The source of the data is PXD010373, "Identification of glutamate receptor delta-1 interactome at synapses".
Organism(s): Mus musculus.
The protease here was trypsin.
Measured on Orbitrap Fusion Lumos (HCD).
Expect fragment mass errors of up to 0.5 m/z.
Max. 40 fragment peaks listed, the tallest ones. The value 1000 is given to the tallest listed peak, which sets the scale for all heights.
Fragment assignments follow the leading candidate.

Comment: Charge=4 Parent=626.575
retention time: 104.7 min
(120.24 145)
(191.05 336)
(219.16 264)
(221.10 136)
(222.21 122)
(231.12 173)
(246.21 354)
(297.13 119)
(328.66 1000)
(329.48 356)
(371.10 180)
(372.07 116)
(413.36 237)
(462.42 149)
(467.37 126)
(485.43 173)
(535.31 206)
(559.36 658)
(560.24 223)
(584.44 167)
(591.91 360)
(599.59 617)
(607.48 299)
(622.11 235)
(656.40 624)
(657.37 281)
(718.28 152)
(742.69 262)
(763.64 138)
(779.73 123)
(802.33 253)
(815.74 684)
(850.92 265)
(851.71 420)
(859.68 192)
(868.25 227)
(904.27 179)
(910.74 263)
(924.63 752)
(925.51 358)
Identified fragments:
* 191.05 = a2+
* 219.16 = b2+
* 246.21 = y2+
* 462.42 = y4+
* 535.31 = b9++
* 559.36 = y5+
* 560.24 = y5+ isotope
* 622.11 = prec-H2O++++
* 656.40 = y6+
* 718.28 = y13++
* 850.92 = y15++
* 868.25 = b15++
* 924.63 = b16++
Best hit: FAVELNELDPVLKDLLPPTDAR with a calcium ion in place of two protons (+37.947 Da); the site is not settled (about even)
Measured neutral mass: 2502.271 Da